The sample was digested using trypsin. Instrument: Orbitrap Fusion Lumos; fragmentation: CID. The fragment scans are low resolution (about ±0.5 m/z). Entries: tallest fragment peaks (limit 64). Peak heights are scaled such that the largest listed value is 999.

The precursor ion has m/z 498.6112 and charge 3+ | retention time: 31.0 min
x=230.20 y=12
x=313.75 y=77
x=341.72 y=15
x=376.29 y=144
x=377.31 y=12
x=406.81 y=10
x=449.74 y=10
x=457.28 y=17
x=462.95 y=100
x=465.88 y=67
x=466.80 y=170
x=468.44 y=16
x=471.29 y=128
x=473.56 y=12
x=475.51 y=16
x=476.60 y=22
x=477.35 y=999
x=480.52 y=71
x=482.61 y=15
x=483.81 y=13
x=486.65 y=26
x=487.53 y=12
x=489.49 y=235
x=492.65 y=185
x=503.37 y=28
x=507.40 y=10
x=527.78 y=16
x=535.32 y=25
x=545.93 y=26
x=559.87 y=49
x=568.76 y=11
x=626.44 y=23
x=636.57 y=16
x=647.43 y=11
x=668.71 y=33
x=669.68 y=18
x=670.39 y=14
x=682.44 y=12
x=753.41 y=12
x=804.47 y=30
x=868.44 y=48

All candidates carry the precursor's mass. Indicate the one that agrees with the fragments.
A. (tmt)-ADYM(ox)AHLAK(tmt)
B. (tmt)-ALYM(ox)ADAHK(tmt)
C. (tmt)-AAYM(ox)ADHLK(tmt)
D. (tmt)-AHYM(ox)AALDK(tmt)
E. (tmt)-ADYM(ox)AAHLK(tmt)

Candidate C. Match counts for b and y ions: 2 for A, 2 for B, 12 for C, 2 for D and 7 for E.

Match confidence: 0.99
Fragment annotation: 313.75 -> y3²⁺, 376.29 -> y1, 377.31 -> y1 M+1, 471.29 -> y6-H2O²⁺ or y2-H2O, 480.52 -> y6²⁺, 489.49 -> y2, 492.65 -> parent-H2O³⁺, 503.37 -> b7²⁺, 535.32 -> b3, 559.87 -> b8²⁺, 626.44 -> y3, 753.41 -> b5, 868.44 -> b6